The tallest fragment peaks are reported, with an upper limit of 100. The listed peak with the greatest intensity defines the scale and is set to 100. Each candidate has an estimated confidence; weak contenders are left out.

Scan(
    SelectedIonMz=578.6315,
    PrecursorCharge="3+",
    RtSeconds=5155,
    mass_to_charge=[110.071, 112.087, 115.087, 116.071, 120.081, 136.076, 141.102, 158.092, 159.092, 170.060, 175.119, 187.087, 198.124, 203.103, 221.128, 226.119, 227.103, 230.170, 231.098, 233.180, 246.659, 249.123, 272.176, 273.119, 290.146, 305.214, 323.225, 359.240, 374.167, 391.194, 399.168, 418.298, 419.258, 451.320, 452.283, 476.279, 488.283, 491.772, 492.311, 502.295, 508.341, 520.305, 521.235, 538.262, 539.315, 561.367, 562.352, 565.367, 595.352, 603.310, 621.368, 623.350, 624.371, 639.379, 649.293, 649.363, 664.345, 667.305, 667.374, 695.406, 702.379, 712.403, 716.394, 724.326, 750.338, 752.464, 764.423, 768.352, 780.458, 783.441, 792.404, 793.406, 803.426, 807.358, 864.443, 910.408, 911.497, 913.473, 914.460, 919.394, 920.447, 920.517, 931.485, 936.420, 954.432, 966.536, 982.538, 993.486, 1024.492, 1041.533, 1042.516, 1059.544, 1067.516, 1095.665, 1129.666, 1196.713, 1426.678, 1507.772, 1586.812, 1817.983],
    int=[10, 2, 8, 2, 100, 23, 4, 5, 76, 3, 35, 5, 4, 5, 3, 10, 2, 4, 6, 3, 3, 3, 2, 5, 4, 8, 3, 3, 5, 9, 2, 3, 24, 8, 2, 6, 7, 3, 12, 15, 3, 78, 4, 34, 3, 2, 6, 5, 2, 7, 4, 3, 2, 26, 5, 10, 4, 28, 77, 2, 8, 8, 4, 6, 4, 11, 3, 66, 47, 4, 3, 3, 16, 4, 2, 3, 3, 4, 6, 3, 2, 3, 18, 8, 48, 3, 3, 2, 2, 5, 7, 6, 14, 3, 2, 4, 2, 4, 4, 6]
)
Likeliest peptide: [+304.2071]-NTFLWTEFTDR - confident, 99%
Calculated monoisotopic mass: 1732.8745 Da
Explained intensity: 71%
Protein's organism: Rattus norvegicus
Precursor neutral mass: 1732.873 Da
Stretches of unproven order: none
Annotated peaks: 120.081 -> immonium F, 520.305 -> b(2), 667.374 -> b(3), 159.092 -> immonium W, 768.352 -> y(6), 954.432 -> y(7), 780.458 -> b(4), 175.119 -> y(1), 538.262 -> y(4), 667.305 -> y(5), 639.379 -> a(3), 419.258 -> b(1), 502.295 -> b(2)-H2O, 1067.516 -> y(8), 492.311 -> a(2), 752.464 -> a(4), 649.363 -> b(3)-H2O, 391.194 -> y(3), 305.214 -> cleaved tag, 936.420 -> y(7)-H2O, 231.098 -> internal-TE, 649.293 -> y(5)-H2O, 158.092 -> y(1)-NH3, 273.119 -> y(2)-NH3, 374.167 -> y(3)-NH3, 203.103 -> internal-TE-CO, 521.235 -> y(4)-NH3, 290.146 -> y(2), 750.338 -> y(6)-H2O, 249.123 -> internal-TF, 966.536 -> b(5), 221.128 -> internal-TF-CO, 112.087 -> immonium R-NH3

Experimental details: Origin (species): Rattus norvegicus. Recorded for this sample: material: hippocampus; time: aged (70 weeks old at start); tmt mix: ethanol gavage and water gavage rats; fraction: 7. Enzyme: trypsin. The mass spectrometer was Q Exactive HF.